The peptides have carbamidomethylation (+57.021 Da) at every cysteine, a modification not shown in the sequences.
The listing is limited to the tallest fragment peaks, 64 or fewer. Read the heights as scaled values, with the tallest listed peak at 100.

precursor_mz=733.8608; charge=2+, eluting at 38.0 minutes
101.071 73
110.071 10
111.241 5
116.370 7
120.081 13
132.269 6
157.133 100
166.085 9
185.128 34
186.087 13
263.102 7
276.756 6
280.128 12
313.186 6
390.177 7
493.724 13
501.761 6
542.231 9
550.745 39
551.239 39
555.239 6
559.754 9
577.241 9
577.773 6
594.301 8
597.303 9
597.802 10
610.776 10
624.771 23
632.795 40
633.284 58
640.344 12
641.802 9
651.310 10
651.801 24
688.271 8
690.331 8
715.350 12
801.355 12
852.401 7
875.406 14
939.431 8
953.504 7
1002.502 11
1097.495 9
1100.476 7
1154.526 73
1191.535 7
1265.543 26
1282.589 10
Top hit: AIQGGTSHHLGQNF
Estimated confidence: 99%
Also possible: none close
Formula: C63H95N21O20
Calculated monoisotopic mass: 1465.7062 Da
Mass error: +0.6 ppm
Matched intensity: 67%
Peak identities:
a2: 157.133
y11: 1154.526
Q immonium: 101.071
y12-NH3++: 633.284
y12-H2O++: 632.795
b2: 185.128
y12-NH3: 1265.543
internal QG: 186.087
F immonium: 120.081
y6: 715.350
y2: 280.128
b10: 1002.502
b13++: 651.310
y12: 1282.589
H immonium: 110.071
b7-H2O: 597.303
y12++: 641.802
y10: 1097.495
y1: 166.085
y8: 939.431
b12++: 594.301
y2-NH3: 263.102
y3-H2O: 390.177
y7: 852.401
y11++: 577.773
b10++: 501.761
b3: 313.186

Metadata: The sample material stems from Homo sapiens. Conditions of this sample: strain: HCA2-hTert; material: primary fibroblasts; genotype: ATG7 knockout; treatment: heavy SILAC labeling (13C6 Arg, 13C6 Lys); time: 4 days of labeling; medium: SILAC MEM with 15% dialyzed FBS; setting: confluent quiescent culture. Fragmentation: HCD.